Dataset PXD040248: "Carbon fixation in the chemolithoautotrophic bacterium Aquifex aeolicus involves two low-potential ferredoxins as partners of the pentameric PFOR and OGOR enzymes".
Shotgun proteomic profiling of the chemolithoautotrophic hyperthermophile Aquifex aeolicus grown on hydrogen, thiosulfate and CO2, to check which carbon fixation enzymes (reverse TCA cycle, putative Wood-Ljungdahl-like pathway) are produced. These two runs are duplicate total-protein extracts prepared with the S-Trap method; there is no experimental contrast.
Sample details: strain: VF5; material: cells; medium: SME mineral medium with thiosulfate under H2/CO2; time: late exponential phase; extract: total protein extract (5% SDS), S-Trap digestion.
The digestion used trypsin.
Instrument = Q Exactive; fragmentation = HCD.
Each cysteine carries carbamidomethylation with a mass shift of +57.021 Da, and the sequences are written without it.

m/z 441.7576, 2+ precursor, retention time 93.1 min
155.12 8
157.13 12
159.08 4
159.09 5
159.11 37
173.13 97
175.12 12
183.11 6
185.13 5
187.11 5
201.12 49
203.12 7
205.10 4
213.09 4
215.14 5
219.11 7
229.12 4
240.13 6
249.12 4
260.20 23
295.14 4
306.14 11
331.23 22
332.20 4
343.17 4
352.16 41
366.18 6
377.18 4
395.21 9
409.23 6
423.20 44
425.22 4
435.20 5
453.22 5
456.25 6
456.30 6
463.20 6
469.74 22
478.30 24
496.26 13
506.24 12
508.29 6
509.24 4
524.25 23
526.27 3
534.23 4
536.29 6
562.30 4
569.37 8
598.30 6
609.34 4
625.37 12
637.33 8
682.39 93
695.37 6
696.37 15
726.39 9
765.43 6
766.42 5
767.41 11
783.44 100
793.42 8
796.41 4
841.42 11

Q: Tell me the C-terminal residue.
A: Lysine, symbol K.

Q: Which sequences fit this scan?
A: {"VTGFFAIK": 0.99}

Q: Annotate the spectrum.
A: int(AI-28) at 157.13, int(TG) at 159.08, a2 at 173.13, b2-18 at 183.11, int(AI) at 185.13, b2 at 201.12, int(GF) at 205.10, int(FA) at 219.11, b3-18 at 240.13, y2 at 260.20, int(FF) at 295.14, int(TGF) at 306.14, y3 at 331.23, int(FAI) at 332.20, int(GFF) at 352.16, int(FFA) at 366.18, int(GFFA) at 423.20, int(TGFF) at 453.22, y4 at 478.30, y5 at 625.37, y6 at 682.39, y7-18 at 765.43, y7-17 at 766.42, y7 at 783.44